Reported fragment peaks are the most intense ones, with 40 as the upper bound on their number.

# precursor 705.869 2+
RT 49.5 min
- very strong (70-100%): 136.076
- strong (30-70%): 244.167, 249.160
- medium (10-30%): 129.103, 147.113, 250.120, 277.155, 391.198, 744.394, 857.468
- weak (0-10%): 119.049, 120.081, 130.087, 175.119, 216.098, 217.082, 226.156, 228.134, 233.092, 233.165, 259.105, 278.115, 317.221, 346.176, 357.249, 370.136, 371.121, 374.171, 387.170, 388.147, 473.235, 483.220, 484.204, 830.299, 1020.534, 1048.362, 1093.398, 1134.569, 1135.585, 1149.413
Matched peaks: 147.113 -> y1 +K, 244.167 -> y2 +P, 357.249 -> y3 +L, 744.394 -> y7, 857.468 -> y8 +L, 1020.534 -> y9 +Y, 1134.569 -> y10 +N, 277.155 -> b2 +YL, 391.198 -> b3 +N, 129.103 -> y1-H2O, 130.087 -> y1-NH3, 226.156 -> y2-H2O, 374.171 -> b3-NH3, 249.160 -> a2, 217.082 -> int(SE), 228.134 -> int(LN), 250.120 -> int(NY-CO), 259.105 -> int(GNS), 278.115 -> int(NY), 388.147 -> int(GNSE), 136.076 -> immonium Y
Putative peptide: YLNYLGNSELPK - 99%
Elemental formula: C65H99N15O20
Monoisotopic mass: 1409.7191 Da
Intensity explained: 83%
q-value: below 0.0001
Order taken from the database: Y1-L2, G6-E9

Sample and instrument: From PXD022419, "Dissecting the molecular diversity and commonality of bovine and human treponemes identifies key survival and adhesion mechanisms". Digestion enzyme: trypsin. Tandem mass spectra were obtained on Q Exactive.